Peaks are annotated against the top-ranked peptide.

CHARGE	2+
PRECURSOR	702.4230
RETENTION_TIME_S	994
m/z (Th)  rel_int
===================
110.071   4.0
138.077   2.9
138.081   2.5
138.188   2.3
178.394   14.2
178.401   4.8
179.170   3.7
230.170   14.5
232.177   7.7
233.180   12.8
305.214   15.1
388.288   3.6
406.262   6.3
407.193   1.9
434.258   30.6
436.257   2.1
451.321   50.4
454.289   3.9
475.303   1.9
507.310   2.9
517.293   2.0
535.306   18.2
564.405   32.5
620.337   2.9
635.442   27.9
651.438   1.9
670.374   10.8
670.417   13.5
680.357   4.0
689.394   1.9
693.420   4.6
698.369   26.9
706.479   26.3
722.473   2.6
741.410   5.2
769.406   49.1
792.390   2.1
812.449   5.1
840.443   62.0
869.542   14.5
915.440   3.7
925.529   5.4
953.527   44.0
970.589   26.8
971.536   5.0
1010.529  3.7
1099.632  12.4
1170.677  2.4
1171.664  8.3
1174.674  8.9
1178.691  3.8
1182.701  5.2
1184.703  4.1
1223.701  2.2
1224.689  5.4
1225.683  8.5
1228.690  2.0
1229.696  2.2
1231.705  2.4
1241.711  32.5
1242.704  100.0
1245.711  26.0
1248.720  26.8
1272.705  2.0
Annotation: 451.321 is y1, 564.405 is y2, 635.442 is y3, 706.479 is y4, 869.542 is y5, 970.589 is y6, 434.258 is b1, 535.306 is b2, 698.369 is b3, 769.406 is b4, 840.443 is b5, 953.527 is b6, 517.293 is b2-H2O, 680.357 is b3-H2O, 406.262 is a1, 507.310 is a2, 670.374 is a3, 741.410 is a4, 812.449 is a5, 925.529 is a6, 693.420 is prec-H2O^2+, 407.193 is TYAA internal, 305.214 is intact tag
Peptide candidates:
1. [TMTpro]-ETYAALK[TMTpro] (prob. 99%)
Calculated mass: 1402.8317 Da
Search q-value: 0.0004
Observed mass: 1402.831 Da
Order taken from the database: none

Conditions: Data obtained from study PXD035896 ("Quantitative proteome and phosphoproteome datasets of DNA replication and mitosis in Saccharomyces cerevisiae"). Taxonomy: Saccharomyces cerevisiae. Cells harvested by centrifugation, rinsed with 20% TCA, digested, TMT-labelled and multiplexed; proteome and phosphopeptide-enriched fractions analysed on Orbitrap Fusion Lumos and Orbitrap Eclipse. Sample details: strain: W303; material: cells; genotype: wild type; medium: YEPD (yeast extract, peptone, glucose); method: TMT isobaric labelling. Proteolysis: trypsin. How were the ions fragmented? By HCD.